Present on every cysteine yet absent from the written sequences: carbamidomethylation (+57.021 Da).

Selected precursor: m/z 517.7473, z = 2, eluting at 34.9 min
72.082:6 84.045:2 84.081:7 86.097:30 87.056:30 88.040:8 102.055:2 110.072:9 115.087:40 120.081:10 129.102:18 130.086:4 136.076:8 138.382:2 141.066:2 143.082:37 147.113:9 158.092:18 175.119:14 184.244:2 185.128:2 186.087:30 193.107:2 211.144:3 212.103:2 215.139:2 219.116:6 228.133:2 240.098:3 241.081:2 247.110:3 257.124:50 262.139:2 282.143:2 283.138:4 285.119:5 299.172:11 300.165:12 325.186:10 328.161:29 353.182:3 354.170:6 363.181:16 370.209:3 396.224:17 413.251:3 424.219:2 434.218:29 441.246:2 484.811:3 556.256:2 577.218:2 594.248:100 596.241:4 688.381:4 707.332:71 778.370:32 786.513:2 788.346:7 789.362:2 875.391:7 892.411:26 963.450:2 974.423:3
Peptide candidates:
1. AANALCAGMR 99%
Monoisotopic mass: 1033.4797 Da
Error: +0.3 ppm
Matched intensity: 77%
Cleavages seen: 8 of 9
Taxon: Homo sapiens
Measured neutral mass: 1033.480 Da
Order not fixed by the main ion series: G8-M9
Fragment matches: [(175.119, "y1"), (363.181, "y3"), (434.218, "y4"), (594.248, "y5"), (707.332, "y6"), (354.170, "y6^2+"), (778.370, "y7"), (892.411, "y8"), (963.450, "y9"), (143.082, "b2"), (257.124, "b3"), (328.161, "b4"), (441.246, "b5"), (158.092, "y1-17"), (577.218, "y5-17"), (875.391, "y8-17"), (240.098, "b3-17"), (424.219, "b5-17"), (115.087, "a2"), (300.165, "a4"), (413.251, "a5"), (185.128, "int AL"), (186.087, "int AN"), (299.172, "int NAL"), (370.209, "int ANAL"), (86.097, "imm(L/I)"), (87.056, "imm(N)")]

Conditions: The digestion used trypsin.